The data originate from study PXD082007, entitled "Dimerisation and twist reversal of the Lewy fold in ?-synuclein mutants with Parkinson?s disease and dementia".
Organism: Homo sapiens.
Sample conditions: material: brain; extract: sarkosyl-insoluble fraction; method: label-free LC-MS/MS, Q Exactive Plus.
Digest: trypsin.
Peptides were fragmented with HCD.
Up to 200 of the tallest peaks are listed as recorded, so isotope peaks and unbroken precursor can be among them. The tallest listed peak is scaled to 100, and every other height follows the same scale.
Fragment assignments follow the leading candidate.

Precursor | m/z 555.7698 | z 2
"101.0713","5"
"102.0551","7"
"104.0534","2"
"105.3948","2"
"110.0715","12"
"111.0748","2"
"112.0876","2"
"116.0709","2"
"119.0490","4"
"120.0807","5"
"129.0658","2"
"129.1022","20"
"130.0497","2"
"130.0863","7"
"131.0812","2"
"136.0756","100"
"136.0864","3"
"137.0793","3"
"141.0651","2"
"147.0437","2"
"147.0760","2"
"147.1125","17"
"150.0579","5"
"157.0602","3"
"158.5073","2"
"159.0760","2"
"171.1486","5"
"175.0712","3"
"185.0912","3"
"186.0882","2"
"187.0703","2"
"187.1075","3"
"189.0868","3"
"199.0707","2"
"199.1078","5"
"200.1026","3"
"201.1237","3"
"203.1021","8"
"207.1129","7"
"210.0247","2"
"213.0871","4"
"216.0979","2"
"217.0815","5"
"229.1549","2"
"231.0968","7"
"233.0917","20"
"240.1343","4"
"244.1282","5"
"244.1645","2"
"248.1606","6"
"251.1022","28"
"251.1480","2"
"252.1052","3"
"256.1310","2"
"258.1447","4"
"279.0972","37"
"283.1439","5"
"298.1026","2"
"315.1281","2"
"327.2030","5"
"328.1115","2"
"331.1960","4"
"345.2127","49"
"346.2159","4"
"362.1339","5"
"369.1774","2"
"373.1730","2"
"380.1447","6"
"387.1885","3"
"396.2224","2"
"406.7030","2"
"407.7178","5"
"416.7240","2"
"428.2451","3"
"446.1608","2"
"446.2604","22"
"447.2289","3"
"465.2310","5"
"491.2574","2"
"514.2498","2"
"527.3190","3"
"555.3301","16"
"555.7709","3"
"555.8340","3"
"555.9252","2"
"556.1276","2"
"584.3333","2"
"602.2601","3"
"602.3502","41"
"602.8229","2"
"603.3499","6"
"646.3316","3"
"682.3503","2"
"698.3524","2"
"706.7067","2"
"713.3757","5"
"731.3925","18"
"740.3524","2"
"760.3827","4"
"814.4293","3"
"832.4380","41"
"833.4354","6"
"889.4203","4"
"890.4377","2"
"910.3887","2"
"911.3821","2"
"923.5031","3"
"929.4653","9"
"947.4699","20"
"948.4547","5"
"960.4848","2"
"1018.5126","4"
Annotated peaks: Y immonium = 136.0756, y3 = 345.2127, y8 = 832.4380, y6 = 602.3502, b2 = 279.0972, a2 = 251.1022, y4 = 446.2604, y1-H2O = 129.1022, y9 = 947.4699, y7 = 731.3925, y1 = 147.1125, int TE-CO = 203.1021, y1-NH3 = 130.0863, E immonium = 102.0551, int TE = 231.0968, b3 = 380.1447, y2 = 248.1606, y8 iso1 = 833.4354, y6 iso1 = 603.3499, y8-H2O++ = 407.7178, y7-H2O = 713.3757, y9-H2O++ = 465.2310, b3-H2O = 362.1339, int DT = 217.0815, int TP = 199.1078, y3-H2O = 327.2030, int TE-H2O = 213.0871, int GVT-H2O = 240.1343, y3 iso1 = 346.2159, int GVT = 258.1447, y4-H2O = 428.2451, int TEGV = 387.1885, y5-H2O = 527.3190, parent++ = 555.7709, Y immonium iso1 = 137.0793, a2 iso1 = 252.1052, int VT = 201.1237, int DT-CO = 189.0868, y8-H2O = 814.4293, int EG = 187.0703, int EG-CO = 159.0760, int DT-H2O = 199.0707, y8++ = 416.7240
Top hit: YDTEGVTPTK (0.99)
Formula: C48H75N11O19
Monoisotopic mass: 1109.5241 Da
Backbone bonds with an ion: 8 of 9
Organism: Homo sapiens
Precursor neutral mass: 1109.525 Da